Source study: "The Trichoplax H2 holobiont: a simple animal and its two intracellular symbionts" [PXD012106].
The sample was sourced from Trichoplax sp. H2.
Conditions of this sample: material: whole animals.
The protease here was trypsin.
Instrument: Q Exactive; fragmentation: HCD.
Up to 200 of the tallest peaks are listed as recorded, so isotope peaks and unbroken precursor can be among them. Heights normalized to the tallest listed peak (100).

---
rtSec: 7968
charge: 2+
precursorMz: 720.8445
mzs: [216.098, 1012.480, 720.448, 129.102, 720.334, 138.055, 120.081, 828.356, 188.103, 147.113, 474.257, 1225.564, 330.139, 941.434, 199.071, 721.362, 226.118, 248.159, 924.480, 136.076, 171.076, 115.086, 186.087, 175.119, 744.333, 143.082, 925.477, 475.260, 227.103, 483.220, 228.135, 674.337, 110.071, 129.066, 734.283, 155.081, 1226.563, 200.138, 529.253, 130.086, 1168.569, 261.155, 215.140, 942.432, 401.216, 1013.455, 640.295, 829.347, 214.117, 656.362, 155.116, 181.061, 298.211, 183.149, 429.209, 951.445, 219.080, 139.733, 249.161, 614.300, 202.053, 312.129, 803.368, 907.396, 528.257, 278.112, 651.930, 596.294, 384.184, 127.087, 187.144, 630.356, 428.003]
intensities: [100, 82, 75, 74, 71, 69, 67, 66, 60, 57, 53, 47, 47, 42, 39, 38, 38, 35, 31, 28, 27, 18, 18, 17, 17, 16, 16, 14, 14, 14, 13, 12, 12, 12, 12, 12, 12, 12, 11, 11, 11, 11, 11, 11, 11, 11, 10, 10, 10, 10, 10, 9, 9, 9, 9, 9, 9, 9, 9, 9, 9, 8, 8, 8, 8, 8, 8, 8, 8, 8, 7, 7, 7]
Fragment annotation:
- y1, 147.113
- y5, 640.295
- y7, 828.356
- y8, 941.434
- y9, 1012.480
- y11, 1168.569
- y12, 1225.564
- b2, 216.098
- b4, 330.139
- b5, 429.209
- y1-H2O, 129.102
- y1-NH3, 130.086
- b2-NH3, 199.071
- b4-H2O, 312.129
- b6-NH3, 483.220
- b7-NH3, 596.294
- a2, 188.103
- a5, 401.216
- internal-GGV, 214.117
- internal-GVA, 228.135
- internal-YN, 278.112
- Imm-Y, 136.076
- y8 13C, 942.432
- y12 13C, 1226.563
ID: NTGGVALGMYNTDK
Probability: 99%
Not ruled out: -
Modified residues: none; Calculated monoisotopic mass: 1439.6715 Da; Intensity explained: 46%; Stretches of unproven order: N1-T2, G8-M9, Y10-D13